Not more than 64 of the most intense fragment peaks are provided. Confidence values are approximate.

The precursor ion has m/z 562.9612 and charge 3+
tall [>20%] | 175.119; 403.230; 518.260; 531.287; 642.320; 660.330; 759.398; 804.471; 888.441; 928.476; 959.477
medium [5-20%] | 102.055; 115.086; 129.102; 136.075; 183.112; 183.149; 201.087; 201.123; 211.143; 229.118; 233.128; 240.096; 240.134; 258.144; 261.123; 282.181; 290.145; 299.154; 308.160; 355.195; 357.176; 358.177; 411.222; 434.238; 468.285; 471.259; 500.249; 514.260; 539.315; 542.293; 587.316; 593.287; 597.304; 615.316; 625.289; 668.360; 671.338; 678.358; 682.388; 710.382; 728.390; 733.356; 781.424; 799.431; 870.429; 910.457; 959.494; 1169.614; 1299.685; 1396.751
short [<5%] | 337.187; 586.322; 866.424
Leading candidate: EKPYPIAEVEQLDR
Assignment confidence: 99%
Modified residues: none | Chemical formula: C75H119N19O25 | Calculated mass: 1685.8625 Da | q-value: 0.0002 | Precursor neutral mass: 1685.862 Da | Residues the ladder does not order: E1-K2
Peak assignments: 102.06 a_1; 136.08 Y immonium; 175.12 y_1; 183.15 int PI-28; 201.09 int AE; 201.12 int EV-28; 211.14 int PI; 229.12 int EV; 233.13 int PY-28; 240.13 b_2-18; 258.14 b_2; 261.12 int PY; 282.18 int PIA; 290.15 y_2; 299.15 b_5-18(2+); 308.16 b_5(2+); 337.19 b_3-18; 355.20 b_3; 357.18 int VEQ; 358.18 int PYP; 403.23 y_3; 411.22 int PIAE; 471.26 int PYPI; 500.25 b_4-18; 514.26 y_4-17; 518.26 b_4; 531.29 y_4; 542.29 int PYPIA; 587.32 a_5; 597.30 b_5-18; 615.32 b_5; 642.32 y_5-18; 660.33 y_5; 671.34 int PYPIAE; 710.38 b_6-18; 728.39 b_6; 759.40 y_6; 781.42 b_7-18; 799.43 b_7; 870.43 y_7-18; 888.44 y_7; 910.46 b_8-18; 928.48 b_8; 959.48 y_8; 1169.61 y_10

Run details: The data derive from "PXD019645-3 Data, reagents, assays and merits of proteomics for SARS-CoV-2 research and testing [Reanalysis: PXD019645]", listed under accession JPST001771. Recorded for this sample: material: cells. Proteins were subjected to digestion with trypsin. Acquisition instrument: Orbitrap Fusion Lumos.